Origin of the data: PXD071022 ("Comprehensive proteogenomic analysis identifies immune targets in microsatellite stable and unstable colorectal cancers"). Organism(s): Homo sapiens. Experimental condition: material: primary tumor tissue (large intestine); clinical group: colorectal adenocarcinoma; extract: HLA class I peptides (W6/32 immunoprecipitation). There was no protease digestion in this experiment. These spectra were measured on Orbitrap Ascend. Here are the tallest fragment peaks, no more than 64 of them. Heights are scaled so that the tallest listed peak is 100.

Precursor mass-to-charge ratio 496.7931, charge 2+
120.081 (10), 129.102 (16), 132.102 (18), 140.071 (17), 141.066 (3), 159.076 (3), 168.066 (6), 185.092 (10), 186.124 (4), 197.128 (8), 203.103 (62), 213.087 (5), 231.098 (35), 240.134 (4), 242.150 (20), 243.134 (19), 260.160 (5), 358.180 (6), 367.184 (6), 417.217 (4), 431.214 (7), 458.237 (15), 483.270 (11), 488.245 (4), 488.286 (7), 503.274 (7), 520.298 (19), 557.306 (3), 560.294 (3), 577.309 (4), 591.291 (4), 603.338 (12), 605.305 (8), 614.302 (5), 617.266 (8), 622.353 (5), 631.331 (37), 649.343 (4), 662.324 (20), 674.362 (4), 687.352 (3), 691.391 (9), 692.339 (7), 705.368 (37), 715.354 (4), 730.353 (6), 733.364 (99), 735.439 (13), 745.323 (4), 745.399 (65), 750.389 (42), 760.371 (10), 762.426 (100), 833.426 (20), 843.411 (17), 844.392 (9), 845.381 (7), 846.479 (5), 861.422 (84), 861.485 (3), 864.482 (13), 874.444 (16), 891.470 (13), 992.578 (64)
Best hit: KELGKFTGL (moderate) / KEYKALQI (very low)
Another sequence also explains some of the peaks.
Measured neutral mass: 991.572 Da
Peak labels for the first candidate:
120.081 (10) imm(F), 129.102 (16) unknown, 132.102 (18) y1, 140.071 (17) unknown, 141.066 (3) unknown, 159.076 (3) unknown, 168.066 (6) unknown, 185.092 (10) unknown, 186.124 (4) unknown, 197.128 (8) unknown, 203.103 (62) unknown, 213.087 (5) unknown, 231.098 (35) unknown, 240.134 (4) b2-H2O, 242.150 (20) unknown, 243.134 (19) unknown, 260.160 (5) unknown, 358.180 (6) unknown, 367.184 (6) unknown, 417.217 (4) unknown, 431.214 (7) unknown, 458.237 (15) unknown, 483.270 (11) unknown, 488.245 (4) unknown, 488.286 (7) unknown, 503.274 (7) unknown, 520.298 (19) unknown, 557.306 (3) unknown, 560.294 (3) unknown, 577.309 (4) unknown, 591.291 (4) unknown, 603.338 (12) unknown, 605.305 (8) unknown, 614.302 (5) unknown, 617.266 (8) unknown, 622.353 (5) y6, 631.331 (37) unknown, 649.343 (4) unknown, 662.324 (20) unknown, 674.362 (4) unknown, 687.352 (3) unknown, 691.391 (9) unknown, 692.339 (7) unknown, 705.368 (37) unknown, 715.354 (4) unknown, 730.353 (6) unknown, 733.364 (99) unknown, 735.439 (13) y7, 745.323 (4) unknown, 745.399 (65) unknown, 750.389 (42) unknown, 760.371 (10) unknown, 762.426 (100) unknown, 833.426 (20) unknown, 843.411 (17) unknown, 844.392 (9) unknown, 845.381 (7) unknown, 846.479 (5) y8-H2O, 861.422 (84) unknown, 861.485 (3) b8, 864.482 (13) y8, 874.444 (16) unknown, 891.470 (13) unknown, 992.578 (64) precursor
Further peaks fit a co-eluting peptide: TEARFGAQL [z=2] - b2 = 231.098, y2 = 260.160, b4 = 458.237, b5 = 605.305, b6 = 662.324, y6 = 691.391, b7 = 733.364, y7 = 762.426, b8 = 861.422, y8 = 891.470